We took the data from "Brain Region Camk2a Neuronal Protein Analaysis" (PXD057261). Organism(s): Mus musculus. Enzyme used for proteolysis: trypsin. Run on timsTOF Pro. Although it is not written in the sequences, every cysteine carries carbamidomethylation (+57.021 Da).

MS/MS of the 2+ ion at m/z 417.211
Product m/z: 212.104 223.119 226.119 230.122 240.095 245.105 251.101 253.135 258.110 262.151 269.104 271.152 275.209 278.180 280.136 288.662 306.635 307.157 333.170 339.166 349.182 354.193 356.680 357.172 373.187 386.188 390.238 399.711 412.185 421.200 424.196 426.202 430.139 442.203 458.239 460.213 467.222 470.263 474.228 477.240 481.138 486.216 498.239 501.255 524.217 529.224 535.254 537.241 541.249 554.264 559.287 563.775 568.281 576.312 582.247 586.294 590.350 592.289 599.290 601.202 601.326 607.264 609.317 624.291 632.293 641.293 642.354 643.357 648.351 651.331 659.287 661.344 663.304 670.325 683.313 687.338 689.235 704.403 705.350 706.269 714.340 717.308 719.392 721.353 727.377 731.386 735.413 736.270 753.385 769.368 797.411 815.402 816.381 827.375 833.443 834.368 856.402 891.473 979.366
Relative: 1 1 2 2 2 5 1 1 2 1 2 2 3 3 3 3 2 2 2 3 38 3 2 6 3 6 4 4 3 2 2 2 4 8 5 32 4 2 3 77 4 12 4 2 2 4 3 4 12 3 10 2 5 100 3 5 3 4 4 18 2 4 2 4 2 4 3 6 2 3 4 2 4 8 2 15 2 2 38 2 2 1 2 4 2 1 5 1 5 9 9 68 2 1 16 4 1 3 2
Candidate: QEVQSSR (near certain, 99%)
Theoretical neutral mass: 832.4039 Da
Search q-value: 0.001
Protein: Heterogeneous nuclear ribonucleoproteins A2/B1 (Hnrnpa2b1, O88569)
Location: 194-200
Protein's organism: Mus musculus
Observed mass: 832.407 Da
Termini: one end was not made by the enzyme
Peak assignments:
262.151: y2
349.182: y3
477.240: y4
576.312: y5
288.662: y5^2+
705.350: y6
258.110: b2
357.172: b3
659.287: b6
460.213: y4-NH3
230.122: y4-H2O^2+
559.287: y5-NH3
687.338: y6-H2O
240.095: b2-H2O
339.166: b3-H2O
467.222: b4-H2O
554.264: b5-H2O
641.293: b6-H2O